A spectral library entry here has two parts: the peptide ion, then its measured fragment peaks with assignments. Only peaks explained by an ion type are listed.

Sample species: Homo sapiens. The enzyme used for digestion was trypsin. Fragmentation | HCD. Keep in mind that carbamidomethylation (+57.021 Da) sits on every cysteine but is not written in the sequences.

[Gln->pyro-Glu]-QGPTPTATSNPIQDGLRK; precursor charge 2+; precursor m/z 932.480
171.113 76 int. GL
181.097 22 int. PT-H2O
199.108 21 int. PT
211.145 4 int. PI
252.134 14 int. PTA-H2O
266.114 13 b3
270.145 16 int. PTA
339.167 30 a4
349.151 37 b4-H2O
353.182 19 int. GPTP
367.162 58 b4
371.193 19 int. TPTA
446.204 11 b5-H2O
464.214 10 b5
473.320 66 y4
537.268 6 a6
547.251 51 b6-H2O
565.263 26 b6
572.269 10 int. PTATSN
588.348 29 y5
618.289 26 b7-H2O
636.302 10 b7
650.354 5 y12++
716.403 25 y6
719.338 10 b8-H2O
740.401 5 y14-H2O++
740.896 7 y14-NH3++
749.408 21 y14++
829.493 9 y7
908.534 11 y8-H2O
909.520 11 y8-NH3
926.543 100 y8
1023.560 8 y9-NH3
1040.586 25 y9
1127.619 49 y10
1228.665 67 y11
1299.700 42 y12
1400.747 17 y13
1497.803 59 y14
Match confidence: confident

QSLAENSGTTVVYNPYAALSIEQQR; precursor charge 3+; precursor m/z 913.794
201.087 3 int. AE
216.098 4 b2
233.128 24 int. PY-CO
261.123 12 int. PY
263.140 3 int. VY
278.113 16 int. YN
303.177 9 y2
312.154 3 b3-NH3
329.181 9 b3
332.160 30 int. PYA
377.180 4 int. VYN
383.192 12 b4-NH3
403.198 12 int. PYAA
431.237 18 y3
446.202 3 int. NPYA
529.261 5 b5
560.278 36 y4
638.336 22 y11++
673.361 28 y5
713.308 5 b7-NH3
760.395 86 y6
870.402 4 b9-H2O
873.478 41 y7
888.407 4 b9
944.516 67 y8
971.445 18 b10-H2O
989.455 3 b10
1015.554 57 y9
1070.512 21 b11-H2O
1088.521 22 b11
1169.577 14 b12-H2O
1170.571 17 y21++
1178.617 19 y10
1187.592 19 b12
1258.650 4 y11-NH3
1275.668 100 y11
1389.712 21 y12
1464.695 13 b14
1552.764 10 y13
1553.771 15 y13 13C
1651.857 4 y14
Match confidence: confident